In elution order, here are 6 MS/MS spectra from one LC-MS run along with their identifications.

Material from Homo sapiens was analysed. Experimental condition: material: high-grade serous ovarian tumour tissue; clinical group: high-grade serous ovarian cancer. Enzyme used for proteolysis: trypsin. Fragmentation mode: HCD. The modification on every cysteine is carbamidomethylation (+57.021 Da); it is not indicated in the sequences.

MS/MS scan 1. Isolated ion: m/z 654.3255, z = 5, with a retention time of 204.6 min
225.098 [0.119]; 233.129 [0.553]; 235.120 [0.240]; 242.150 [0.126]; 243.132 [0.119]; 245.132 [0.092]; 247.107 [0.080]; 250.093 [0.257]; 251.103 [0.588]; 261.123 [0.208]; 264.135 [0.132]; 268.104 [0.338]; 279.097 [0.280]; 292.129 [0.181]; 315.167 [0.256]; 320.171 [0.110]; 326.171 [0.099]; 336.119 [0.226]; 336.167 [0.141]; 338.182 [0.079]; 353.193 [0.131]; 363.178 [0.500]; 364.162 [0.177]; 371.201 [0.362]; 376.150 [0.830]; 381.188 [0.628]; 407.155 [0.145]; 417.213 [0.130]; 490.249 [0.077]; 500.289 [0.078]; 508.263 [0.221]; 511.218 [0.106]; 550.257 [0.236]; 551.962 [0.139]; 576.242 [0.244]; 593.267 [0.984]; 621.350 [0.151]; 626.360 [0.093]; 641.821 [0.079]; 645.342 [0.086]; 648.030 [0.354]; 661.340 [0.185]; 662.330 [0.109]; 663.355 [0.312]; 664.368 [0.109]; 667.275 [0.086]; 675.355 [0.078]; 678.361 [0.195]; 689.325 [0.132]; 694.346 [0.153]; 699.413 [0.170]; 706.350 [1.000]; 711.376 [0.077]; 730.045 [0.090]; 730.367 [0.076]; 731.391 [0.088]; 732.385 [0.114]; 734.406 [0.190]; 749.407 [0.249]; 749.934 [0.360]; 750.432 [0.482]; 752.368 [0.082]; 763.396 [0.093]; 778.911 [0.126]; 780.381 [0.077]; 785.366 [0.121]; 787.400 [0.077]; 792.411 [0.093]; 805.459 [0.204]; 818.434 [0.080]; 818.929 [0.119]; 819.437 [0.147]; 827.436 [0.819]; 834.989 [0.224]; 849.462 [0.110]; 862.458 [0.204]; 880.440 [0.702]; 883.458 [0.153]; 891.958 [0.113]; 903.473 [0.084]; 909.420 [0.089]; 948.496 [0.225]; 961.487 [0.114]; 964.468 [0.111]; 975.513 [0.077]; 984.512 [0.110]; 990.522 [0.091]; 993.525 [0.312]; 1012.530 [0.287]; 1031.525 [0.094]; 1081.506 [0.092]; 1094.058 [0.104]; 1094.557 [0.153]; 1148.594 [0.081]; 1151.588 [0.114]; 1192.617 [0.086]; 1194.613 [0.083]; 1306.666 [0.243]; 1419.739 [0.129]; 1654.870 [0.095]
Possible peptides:
1. (carb)-HSLPDLPYDYGALEPHINAQIMQLHHSK - 99%
Modified residues: carbamylation on the N-terminus; Formula: C146H219N41O43S
Labelled peaks:
706.350	b6+
593.267	b5+
376.150	int(PYD)
827.436	y14++
880.440	y7+
381.188	b3+
251.103	int(YD-CO)
233.129	int(PY-CO)
363.178	b3-H2O+
371.201	y3+
268.104	b2+
993.525	y8+
1012.530	y18++
279.097	int(YD)
250.093	b2-H2O+
749.407	y6+
1306.666	y11+
235.120	int(PH)
336.119	int(DYG)
948.496	y16++
508.263	y4+
261.123	int(PY)
678.361	a6+
661.340	int(PHINAQ)
292.129	int(YGA)
364.162	int(EPH)
1094.557	y19++ isotope
621.350	y5+
819.437	y14-NH3++ isotope
407.155	int(DYGA)
551.962	y14+++
353.193	a3+
1419.739	y12+
242.150	int(QI)
778.911	y13++
818.929	y14-NH3++
225.098	int(HS)
243.132	int(LE)
732.385	y6-NH3+
1151.588	y20++
891.958	y15++
1094.058	y19++
326.171	int(LPD)
245.132	int(IM)
1081.506	b9+
731.391	y6-H2O+
1192.617	y10+
667.275	int(PYDYGA)
818.434	y14-H2O++
675.355	y18+++
975.513	y8-H2O+
490.249	y4-H2O+

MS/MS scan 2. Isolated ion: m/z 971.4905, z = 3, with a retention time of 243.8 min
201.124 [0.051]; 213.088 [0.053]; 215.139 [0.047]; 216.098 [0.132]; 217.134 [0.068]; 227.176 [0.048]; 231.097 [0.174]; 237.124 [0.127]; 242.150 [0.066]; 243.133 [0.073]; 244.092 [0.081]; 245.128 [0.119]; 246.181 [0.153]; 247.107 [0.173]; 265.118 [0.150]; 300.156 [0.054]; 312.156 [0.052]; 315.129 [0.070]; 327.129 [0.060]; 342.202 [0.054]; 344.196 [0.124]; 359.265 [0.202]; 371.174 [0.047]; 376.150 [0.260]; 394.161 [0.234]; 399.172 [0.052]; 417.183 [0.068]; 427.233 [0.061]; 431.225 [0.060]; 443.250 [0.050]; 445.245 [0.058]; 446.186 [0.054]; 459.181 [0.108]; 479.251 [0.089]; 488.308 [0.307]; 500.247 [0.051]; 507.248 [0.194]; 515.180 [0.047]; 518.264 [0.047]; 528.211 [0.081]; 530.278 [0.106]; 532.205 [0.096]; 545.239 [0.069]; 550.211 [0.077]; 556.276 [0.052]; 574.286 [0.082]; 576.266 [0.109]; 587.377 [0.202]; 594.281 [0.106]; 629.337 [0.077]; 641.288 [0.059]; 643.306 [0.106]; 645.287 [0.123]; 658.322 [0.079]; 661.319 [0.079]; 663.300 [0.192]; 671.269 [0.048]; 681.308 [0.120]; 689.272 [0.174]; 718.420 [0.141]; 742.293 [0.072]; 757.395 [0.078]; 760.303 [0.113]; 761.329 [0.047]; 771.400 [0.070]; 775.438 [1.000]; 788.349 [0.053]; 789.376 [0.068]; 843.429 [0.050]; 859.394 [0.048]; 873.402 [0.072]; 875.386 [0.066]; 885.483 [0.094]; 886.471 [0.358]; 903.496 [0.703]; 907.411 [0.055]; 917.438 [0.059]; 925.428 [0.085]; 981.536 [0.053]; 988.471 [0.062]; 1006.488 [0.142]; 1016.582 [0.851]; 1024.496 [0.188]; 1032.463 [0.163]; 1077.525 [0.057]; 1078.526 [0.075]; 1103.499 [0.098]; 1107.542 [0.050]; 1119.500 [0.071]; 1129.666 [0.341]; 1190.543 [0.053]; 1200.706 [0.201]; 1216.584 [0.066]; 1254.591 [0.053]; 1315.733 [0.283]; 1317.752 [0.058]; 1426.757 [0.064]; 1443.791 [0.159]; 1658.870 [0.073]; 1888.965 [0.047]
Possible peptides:
1. YTELSSPFVTESQQDALLQGMVELVK - 99%
Modified residues: none; Formula: C129H206N30O44S
Labelled peaks:
775.438	y7+
1016.582	y9+
903.496	y8+
886.471	y8-NH3+
1129.666	y10+
488.308	y4+
1315.733	y12+
376.150	b3-H2O+
394.161	b3+
359.265	y3+
587.377	y5+
1200.706	y11+
507.248	b4+
663.300	b6-H2O+
1024.496	b9+
231.097	int(TE)
247.107	b2-H2O+
1443.791	y13+
246.181	y2+
265.118	b2+
1006.488	b9-H2O+
718.420	y6+
216.098	int(SQ)
237.124	a2+
344.196	int(PFV)
681.308	b6+
245.128	int(PF)
576.266	b5-H2O+
459.181	int(SQQD)
594.281	b5+
885.483	y8-H2O+
479.251	a4+
925.428	b8+
574.286	int(PFVTE)
244.092	int(QD)
661.319	int(PFVTES)
1658.870	y15+
243.133	int(EL)
315.129	int(QDA)
217.134	int(PF-CO)
417.183	int(GMVE)
242.150	int(LQ)
1426.757	y13-NH3+
431.225	int(SPFV)
445.245	int(PFVT)
907.411	b8-H2O+
342.202	int(VEL)
446.186	int(TESQ)
300.156	int(DAL)
1254.591	b11+
213.088	int(TE-H2O)
201.124	int(LS)
1107.542	b10-H2O+
443.250	y8-H2O++
227.176	int(LL)
215.139	int(EL-CO)
1888.965	y17+

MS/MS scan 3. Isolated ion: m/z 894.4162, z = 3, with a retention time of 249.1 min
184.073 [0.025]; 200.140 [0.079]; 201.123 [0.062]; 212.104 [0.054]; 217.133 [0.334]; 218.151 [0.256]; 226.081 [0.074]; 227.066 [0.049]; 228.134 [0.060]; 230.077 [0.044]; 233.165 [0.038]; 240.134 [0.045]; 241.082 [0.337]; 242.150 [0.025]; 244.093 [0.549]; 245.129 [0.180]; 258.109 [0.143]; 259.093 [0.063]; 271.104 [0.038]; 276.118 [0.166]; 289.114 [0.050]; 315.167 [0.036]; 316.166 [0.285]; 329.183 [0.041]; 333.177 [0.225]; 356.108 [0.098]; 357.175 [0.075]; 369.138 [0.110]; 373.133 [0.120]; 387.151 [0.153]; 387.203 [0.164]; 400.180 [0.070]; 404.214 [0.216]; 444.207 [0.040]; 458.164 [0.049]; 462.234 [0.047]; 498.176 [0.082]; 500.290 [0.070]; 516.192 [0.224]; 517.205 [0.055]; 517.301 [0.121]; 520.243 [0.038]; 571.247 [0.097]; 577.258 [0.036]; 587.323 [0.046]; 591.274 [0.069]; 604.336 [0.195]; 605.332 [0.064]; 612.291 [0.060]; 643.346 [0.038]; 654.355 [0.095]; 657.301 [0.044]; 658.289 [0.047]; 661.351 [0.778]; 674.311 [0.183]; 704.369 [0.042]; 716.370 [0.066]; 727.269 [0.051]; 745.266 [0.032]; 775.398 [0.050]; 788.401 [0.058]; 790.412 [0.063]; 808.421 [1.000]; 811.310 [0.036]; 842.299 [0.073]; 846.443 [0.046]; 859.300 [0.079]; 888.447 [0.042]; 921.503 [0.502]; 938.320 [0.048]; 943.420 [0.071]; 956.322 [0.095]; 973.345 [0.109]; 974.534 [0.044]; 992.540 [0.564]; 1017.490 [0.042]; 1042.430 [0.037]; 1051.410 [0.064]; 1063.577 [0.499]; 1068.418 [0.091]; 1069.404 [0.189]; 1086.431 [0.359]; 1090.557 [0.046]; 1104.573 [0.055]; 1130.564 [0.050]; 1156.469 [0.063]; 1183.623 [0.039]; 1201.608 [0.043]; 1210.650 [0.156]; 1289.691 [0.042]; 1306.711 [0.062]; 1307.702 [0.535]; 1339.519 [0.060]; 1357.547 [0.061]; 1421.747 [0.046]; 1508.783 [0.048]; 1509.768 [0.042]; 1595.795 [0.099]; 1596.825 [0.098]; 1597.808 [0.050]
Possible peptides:
1. (carb)-TDQENNNNISSNPFAALFGSLADAK - 99%
Modified residues: carbamylation on the N-terminus; Formula: C113H173N33O43
Labelled peaks:
808.421	y8+
661.351	y7+
992.540	y10+
244.093	int(DQ)
1307.702	y13+
921.503	y9+
1063.577	y11+
1086.431	b9+
217.133	int(PF-CO)
316.166	int(PFA)
218.151	y2+
333.177	y3+
404.214	y4+
604.336	y6+
1069.404	b9-NH3+
245.129	int(PF)
387.203	int(PFAA)
1210.650	y12+
258.109	int(QE)
517.301	y5+
373.133	int(DQE)
973.345	b8+
1595.795	y16+
654.355	y13++
956.322	b8-NH3+
1068.418	b9-H2O+
200.140	y2-H2O+
842.299	b7-NH3+
500.290	int(PFAAL)
790.412	y8-H2O+
1156.469	b10-NH3+
201.123	y2-NH3+
1357.547	b12-NH3+
228.134	int(NI)
212.104	int(NP)
727.269	b6-H2O+
289.114	int(SSN)
1508.783	y15+
1421.747	y14+
846.443	y17-NH3++
974.534	y10-H2O+
1017.490	y20-NH3++
1289.691	y13-H2O+
329.183	int(GSLA)
271.104	int(SSN-H2O)
643.346	y7-H2O+
315.167	y3-H2O+
745.266	b6+

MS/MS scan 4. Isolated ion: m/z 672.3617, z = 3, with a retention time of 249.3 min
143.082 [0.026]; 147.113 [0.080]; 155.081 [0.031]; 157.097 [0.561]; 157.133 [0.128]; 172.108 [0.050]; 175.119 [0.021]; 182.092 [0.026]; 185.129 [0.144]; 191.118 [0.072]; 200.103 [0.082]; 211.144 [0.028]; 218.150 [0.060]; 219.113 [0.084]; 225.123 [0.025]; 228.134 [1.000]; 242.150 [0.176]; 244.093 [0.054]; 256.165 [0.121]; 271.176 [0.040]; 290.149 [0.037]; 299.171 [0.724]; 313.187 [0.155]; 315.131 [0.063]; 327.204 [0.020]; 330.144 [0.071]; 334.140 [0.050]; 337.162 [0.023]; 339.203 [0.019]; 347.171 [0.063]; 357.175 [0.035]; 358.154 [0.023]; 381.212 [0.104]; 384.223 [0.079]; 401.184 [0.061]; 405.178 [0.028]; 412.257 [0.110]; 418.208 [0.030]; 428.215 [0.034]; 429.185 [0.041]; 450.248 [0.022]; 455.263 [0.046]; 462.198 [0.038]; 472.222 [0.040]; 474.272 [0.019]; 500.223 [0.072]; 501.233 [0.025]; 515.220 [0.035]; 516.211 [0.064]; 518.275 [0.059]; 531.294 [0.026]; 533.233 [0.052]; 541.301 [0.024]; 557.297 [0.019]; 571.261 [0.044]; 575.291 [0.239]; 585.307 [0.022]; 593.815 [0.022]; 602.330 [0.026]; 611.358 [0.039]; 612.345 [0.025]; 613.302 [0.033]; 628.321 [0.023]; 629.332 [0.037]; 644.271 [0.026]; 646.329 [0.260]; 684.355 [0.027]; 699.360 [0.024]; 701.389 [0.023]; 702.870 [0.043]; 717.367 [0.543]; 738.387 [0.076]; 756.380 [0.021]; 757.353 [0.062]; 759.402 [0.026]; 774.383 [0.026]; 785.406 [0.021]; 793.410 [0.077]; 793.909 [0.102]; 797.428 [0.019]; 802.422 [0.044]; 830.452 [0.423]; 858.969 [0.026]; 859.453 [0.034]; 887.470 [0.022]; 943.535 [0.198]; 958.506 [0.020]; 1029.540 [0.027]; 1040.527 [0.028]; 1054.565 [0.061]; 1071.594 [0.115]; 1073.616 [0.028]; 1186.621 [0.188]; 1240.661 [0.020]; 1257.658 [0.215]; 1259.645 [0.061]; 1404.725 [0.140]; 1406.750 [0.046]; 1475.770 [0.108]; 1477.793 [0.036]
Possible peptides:
1. (carb)-IAALQAFADQLIAAGHYAK - 99%
Modified residues: carbamylation on the N-terminus; Formula: C92H143N25O26
Labelled peaks:
228.134	b2+
299.171	b3+
157.097	b1+
717.367	y7+
830.452	y8+
646.329	y6+
575.291	y5+
1257.658	y12+
943.535	y9+
1186.621	y11+
242.150	int(LQ)
313.187	int(ALQ)
185.129	int(AL)
1404.725	y13+
157.133	int(AL-CO)
256.165	int(AAL)
1071.594	y10+
412.257	b4+
1475.770	y14+
381.212	y3+
793.909	y15-NH3++
219.113	int(AF)
200.103	int(QA)
147.113	y1+
384.223	int(AALQ)
793.410	y15-H2O++
738.387	y14++
191.118	int(AF-CO)
315.131	int(ADQ)
347.171	int(QAF)
1054.565	y10-NH3+
218.150	y2+
518.275	y4+
244.093	int(DQ)
334.140	int(FAD)
172.108	int(QA-CO)
802.422	y15++
702.870	y13++
429.185	int(AGHY)
271.176	a3+
611.358	b6+
462.198	int(FADQ)
290.149	int(AFA)
629.332	y12++
357.175	int(DQL)
428.215	int(ADQL)
418.208	int(QAFA)
405.178	int(AFAD)
143.082	int(AA)
337.162	int(AAGH)
358.154	int(GHY)
585.307	y11-NH3++
593.815	y11++

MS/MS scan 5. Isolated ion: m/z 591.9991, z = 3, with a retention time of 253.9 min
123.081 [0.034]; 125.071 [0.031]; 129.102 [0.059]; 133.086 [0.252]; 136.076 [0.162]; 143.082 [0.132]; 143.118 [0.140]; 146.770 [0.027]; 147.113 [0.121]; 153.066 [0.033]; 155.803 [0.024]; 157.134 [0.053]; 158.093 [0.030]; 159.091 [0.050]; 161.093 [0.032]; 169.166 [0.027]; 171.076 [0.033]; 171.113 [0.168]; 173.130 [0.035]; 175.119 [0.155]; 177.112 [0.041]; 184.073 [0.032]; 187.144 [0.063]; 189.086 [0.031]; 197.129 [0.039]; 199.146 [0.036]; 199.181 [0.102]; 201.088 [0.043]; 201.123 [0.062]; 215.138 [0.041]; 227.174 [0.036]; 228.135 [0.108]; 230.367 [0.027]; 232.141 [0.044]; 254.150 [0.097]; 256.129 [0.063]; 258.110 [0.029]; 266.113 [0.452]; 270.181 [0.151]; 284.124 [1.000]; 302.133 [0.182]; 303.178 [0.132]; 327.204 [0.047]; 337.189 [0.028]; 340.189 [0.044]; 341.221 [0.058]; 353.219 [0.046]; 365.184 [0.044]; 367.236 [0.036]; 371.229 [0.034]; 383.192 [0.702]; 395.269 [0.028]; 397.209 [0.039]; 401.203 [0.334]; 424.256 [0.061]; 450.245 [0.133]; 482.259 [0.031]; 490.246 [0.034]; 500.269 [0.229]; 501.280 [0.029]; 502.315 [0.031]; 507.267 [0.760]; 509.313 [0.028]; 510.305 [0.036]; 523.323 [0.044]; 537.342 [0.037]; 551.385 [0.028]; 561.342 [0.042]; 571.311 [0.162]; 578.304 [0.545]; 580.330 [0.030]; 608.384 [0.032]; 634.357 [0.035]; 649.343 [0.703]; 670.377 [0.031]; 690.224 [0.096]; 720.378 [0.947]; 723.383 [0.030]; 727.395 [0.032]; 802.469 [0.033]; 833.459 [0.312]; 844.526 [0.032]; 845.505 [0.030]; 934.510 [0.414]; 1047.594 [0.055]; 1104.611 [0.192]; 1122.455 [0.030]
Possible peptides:
1. (ac)-ASTVVAVGLTIAAAGFAGR - 99%
Modified residues: acetylation on the N-terminus; Formula: C79H132N22O24
Labelled peaks:
284.124	b3-H2O+
720.378	y8+
507.267	y5+
649.343	y7+
383.192	b4-H2O+
578.304	y6+
934.510	y10+
401.203	b4+
833.459	y9+
500.269	b5+
1104.611	y12+
302.133	b3+
171.113	int(VA)
571.311	b6+
175.119	y1+
270.181	int(VVA)
143.118	int(VA-CO)
450.245	y4+
143.082	int(AA)
303.178	y3+
228.135	int(AVG)
187.144	int(LT-CO)
201.123	int(TV)
1047.594	y11+
327.204	int(VAVG)
232.141	y2+
201.088	b2+
215.138	int(LT)
197.129	int(LT-H2O)
199.146	int(VV)
173.130	int(TV-CO)
371.229	int(TVVA)
490.246	y5-NH3+
171.076	int(ST-H2O)
727.395	b8+
161.093	int(ST-CO)
670.377	b7+
189.086	int(ST)
482.259	b5-H2O+
158.093	y1-NH3+

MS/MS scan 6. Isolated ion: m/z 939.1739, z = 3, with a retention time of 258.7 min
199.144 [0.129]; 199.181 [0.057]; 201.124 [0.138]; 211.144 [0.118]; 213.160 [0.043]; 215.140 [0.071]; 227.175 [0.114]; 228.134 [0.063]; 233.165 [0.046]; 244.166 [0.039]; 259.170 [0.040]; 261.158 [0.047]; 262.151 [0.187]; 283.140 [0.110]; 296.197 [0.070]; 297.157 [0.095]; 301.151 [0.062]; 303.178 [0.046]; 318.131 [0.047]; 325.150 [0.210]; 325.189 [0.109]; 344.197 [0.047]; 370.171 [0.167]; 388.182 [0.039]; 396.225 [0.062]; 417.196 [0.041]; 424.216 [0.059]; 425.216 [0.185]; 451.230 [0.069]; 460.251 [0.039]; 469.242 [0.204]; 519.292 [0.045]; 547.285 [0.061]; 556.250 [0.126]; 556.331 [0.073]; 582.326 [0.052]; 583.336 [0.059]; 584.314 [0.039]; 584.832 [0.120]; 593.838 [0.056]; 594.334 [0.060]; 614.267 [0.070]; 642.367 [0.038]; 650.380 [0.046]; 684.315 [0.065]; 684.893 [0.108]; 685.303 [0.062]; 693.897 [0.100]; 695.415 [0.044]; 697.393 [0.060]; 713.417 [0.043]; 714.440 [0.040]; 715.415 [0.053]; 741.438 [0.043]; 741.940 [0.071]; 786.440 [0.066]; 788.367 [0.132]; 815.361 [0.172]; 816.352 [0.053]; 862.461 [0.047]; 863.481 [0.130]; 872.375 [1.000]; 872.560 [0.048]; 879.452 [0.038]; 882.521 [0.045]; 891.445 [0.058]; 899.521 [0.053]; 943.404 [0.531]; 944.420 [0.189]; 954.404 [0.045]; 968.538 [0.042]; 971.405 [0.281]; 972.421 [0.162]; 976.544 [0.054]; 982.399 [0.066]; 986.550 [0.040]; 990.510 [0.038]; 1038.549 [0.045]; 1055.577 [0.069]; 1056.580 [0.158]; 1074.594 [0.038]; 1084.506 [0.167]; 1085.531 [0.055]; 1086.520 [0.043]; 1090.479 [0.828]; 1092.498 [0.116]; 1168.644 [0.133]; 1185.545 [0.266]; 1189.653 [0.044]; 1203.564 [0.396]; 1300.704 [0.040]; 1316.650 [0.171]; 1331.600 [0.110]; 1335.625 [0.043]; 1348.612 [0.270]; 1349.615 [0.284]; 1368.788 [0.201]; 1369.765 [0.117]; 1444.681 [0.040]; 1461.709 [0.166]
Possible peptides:
1. VVGTGTSLALSSLLSLLLFAGMQMYSR - 99%
Modified residues: none; Formula: C126H211N31O37S2
Labelled peaks:
872.375	y7+
1090.479	y9+
943.404	y8+
1203.564	y10+
1185.545	y10-H2O+
1368.788	b15-H2O+
262.151	y2+
425.216	y3+
815.361	y6+
1316.650	y11+
201.124	int(SL)
1168.644	b13-H2O+
199.144	b2+
556.250	y4+
227.175	int(LL)
1055.577	b12-H2O+
786.440	b9+
684.315	y5+
396.225	b5-H2O+
697.393	b8-H2O+
199.181	int(LL-CO)
899.521	b10+
261.158	int(LF)
233.165	int(LF-CO)
968.538	b11-H2O+
986.550	b11+